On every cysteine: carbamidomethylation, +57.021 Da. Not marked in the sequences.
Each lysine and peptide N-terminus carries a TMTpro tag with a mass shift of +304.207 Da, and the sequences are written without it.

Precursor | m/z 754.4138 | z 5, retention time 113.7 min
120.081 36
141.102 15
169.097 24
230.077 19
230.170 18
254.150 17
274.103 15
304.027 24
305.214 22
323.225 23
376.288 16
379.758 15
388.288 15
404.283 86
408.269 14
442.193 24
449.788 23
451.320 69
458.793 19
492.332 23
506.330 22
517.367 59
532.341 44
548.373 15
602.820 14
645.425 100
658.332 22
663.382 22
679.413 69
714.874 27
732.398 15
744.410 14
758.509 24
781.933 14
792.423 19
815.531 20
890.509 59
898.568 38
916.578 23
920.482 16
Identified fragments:
451.320,y1
679.413,y3
890.509,y5
658.332,y9²⁺
714.874,y10²⁺
404.283,b1
517.367,b2
645.425,b3
758.509,b4
815.531,b5
916.578,b6
898.568,b6-H2O
376.288,a1
141.102,internal PA-CO
169.097,internal PA
230.077,internal DN
274.103,internal TGD
442.193,internal PATGD
305.214,tag ion
Possible identities:
- VIQLGTLVDNLTVDPATGDILAGCHPNPMK - probable, 90%
Modified residues: only the fixed ones; Elemental formula: C153[13C]14H277N39[15N]4O50S2; Calculated mass: 3767.0247 Da; Error: +2.1 ppm; Explained intensity: 63%; Cleavages seen: 11 of 29; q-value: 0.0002; Source protein: Serum paraoxonase/lactonase 3 (Pon3, Q68FP2); Protein positions: 260-289; Species: Rattus norvegicus; Measured neutral mass: 3767.033 Da

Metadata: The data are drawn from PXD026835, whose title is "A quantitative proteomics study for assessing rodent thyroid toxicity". Source organism: Rattus norvegicus. Recorded for this sample: strain: Wistar (RjHan:WI), male; material: liver; fraction: 2. Peptides were generated by digestion with trypsin. Instrument: Q Exactive HF; fragmentation: HCD.